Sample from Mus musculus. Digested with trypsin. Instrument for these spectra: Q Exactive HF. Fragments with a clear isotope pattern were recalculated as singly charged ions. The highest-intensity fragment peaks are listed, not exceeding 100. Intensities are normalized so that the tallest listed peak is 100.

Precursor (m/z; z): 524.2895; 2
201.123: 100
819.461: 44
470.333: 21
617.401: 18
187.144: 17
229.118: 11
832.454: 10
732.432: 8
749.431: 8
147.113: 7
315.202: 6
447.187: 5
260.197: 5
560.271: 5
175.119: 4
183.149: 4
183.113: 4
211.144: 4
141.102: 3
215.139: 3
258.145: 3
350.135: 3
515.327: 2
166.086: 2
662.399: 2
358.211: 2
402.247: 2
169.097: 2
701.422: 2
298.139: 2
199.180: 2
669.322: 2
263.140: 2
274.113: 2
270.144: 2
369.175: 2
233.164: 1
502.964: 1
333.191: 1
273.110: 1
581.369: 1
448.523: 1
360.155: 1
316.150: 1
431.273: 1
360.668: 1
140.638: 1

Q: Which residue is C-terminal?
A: K (lysine).

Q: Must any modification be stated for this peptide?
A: No, nothing to report.

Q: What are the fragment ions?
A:
201.123 a2+
819.461 y7+
470.333 y4+
617.401 y5+
229.118 b2+
732.432 y6+
147.113 y1+
447.187 int(SDFP)
260.197 y2+
183.149 int(PL-CO)
211.144 int(PL)
350.135 int(SDF)
358.211 int(FPL)
298.139 b3-H2O+
360.155 int(DFP)
316.150 b3+

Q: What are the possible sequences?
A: DLSDFPLIK 0.99

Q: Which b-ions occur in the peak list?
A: b2 and b3.